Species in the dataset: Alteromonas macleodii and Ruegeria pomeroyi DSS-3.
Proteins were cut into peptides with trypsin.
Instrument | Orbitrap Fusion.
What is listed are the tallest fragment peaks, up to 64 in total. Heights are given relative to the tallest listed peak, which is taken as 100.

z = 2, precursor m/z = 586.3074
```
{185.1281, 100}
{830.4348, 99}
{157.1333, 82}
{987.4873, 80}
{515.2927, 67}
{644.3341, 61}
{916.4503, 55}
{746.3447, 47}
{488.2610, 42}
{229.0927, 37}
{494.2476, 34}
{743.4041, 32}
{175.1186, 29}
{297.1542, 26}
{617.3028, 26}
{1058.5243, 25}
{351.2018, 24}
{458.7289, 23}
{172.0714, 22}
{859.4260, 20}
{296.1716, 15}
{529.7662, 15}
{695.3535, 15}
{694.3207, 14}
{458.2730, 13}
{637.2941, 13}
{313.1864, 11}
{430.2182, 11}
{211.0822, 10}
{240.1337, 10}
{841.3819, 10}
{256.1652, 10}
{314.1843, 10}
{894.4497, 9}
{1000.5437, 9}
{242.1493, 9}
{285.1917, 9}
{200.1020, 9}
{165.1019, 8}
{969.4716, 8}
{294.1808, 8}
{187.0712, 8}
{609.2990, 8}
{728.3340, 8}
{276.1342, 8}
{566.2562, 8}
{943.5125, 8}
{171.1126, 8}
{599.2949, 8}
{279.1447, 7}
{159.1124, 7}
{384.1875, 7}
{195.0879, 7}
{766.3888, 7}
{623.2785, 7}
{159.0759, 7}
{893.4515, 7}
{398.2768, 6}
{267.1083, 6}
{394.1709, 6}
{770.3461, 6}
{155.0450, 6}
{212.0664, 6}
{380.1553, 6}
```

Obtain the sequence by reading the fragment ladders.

Taking the precursor at m/z 586.3074 with its charge of 2+, we get a neutral mass of 1170.600 Da.

The y-ion series, read from the C-terminus, with a start of 19.018 (water plus a proton):
y2 294.1808: +275.1630 = a gap (could be F + K, in either order)
y3 351.2018: +57.0210 = G
y4 488.2610: +137.0592 = H
y5 617.3028: +129.0418 = E
y6 746.3447: +129.0419 = E
y7 859.4260: +113.0813 = L/I
y8 916.4503: +57.0243 = G
y9 987.4873: +71.0370 = A
y10 1058.5243: +71.0370 = A
The gap from the last y ion to the whole peptide (MH+) is 113.08, which corresponds to L/I

Take a proton (1.007) as the start and read the b series from the N-terminus:
b2 185.1281: +184.1208 = a gap (could be A + L/I, in either order)
b3 256.1652: +71.0371 = A
b4 313.1864: +57.0212 = G

What the steps support is LAAGLEEHG<275.1630>; they leave the rest open. Read L as L or I.

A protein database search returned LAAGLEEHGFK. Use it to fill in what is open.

FK weighs 275.163, for the gap of 275.1630.
Total: 1170.603 Da calculated, 1170.600 Da from the precursor.

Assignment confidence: firm
Identified fragments: [(157.1333, "a2+"), (171.1126, "internal-GL"), (185.1281, "b2+"), (195.0879, "internal-HG"), (200.1020, "internal-AAG"), (242.1493, "internal-AGL"), (256.1652, "b3+"), (267.1083, "internal-EH"), (285.1917, "a4+"), (294.1808, "y2+"), (313.1864, "b4+"), (351.2018, "y3+"), (430.2182, "y7++"), (458.7289, "y8++"), (488.2610, "y4+"), (494.2476, "y9++"), (529.7662, "y10++"), (599.2949, "y5-H2O+"), (617.3028, "y5+"), (728.3340, "y6-H2O+"), (746.3447, "y6+"), (859.4260, "y7+"), (916.4503, "y8+"), (969.4716, "y9-H2O+"), (987.4873, "y9+"), (1058.5243, "y10+")]